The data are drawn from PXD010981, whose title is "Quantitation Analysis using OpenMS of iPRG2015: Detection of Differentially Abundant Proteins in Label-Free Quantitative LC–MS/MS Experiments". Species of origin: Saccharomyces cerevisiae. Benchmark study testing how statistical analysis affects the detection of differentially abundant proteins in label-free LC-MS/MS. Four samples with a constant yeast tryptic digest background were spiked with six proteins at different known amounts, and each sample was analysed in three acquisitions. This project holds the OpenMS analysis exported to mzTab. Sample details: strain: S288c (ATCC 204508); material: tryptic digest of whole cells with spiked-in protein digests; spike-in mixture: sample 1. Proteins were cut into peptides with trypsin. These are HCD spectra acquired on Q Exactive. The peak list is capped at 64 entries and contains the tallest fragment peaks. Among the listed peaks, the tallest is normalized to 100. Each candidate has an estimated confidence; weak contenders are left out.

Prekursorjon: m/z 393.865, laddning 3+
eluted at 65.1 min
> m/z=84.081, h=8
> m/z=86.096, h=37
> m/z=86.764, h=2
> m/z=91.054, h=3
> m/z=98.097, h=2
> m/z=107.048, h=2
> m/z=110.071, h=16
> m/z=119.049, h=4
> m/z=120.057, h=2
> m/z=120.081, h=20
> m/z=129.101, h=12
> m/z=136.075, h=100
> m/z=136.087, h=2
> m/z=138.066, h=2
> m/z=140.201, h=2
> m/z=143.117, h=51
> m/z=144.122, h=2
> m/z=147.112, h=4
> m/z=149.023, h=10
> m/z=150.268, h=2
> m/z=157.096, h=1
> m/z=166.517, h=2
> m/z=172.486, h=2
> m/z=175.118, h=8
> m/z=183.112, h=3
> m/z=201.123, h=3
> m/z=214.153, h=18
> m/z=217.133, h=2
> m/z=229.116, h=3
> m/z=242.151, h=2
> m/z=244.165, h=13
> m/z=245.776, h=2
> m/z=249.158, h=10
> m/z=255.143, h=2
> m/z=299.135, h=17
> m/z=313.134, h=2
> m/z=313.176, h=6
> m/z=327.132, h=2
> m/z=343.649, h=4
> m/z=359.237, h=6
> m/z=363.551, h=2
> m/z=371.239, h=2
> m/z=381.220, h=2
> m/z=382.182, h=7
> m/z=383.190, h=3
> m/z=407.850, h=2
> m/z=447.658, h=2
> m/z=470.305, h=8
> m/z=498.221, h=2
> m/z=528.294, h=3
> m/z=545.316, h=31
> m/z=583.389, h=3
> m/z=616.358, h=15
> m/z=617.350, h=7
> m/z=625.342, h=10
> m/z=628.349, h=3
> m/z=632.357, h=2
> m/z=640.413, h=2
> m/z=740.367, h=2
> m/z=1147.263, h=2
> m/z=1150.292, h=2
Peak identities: 147.112 is y1 +K | 244.165 is y2 +P | 381.220 is y3 +H | 528.294 is y4 +F | 625.342 is y5 +P | 313.176 is y5^2 | 740.367 is y6 +D | 327.132 is b2 +YY | 129.101 is y1-18 | 299.135 is a2 | 201.123 is internal LD-28 | 229.116 is internal LD | 84.081 is imm K-17 | 86.096 is imm L/I | 110.071 is imm H | 120.081 is imm F | 136.075 is imm Y
Likeliest peptide: YYLDPFHPK - confident
Elemental formula: C59H78N12O14
Matched intensity: 51%
Bonds covered: 7 of 8
From protein: Large ribosomal subunit protein bL27m (MRP7, P12687)
Residues: 95-103
Protein's organism: Saccharomyces cerevisiae
Observed mass: 1178.573 Da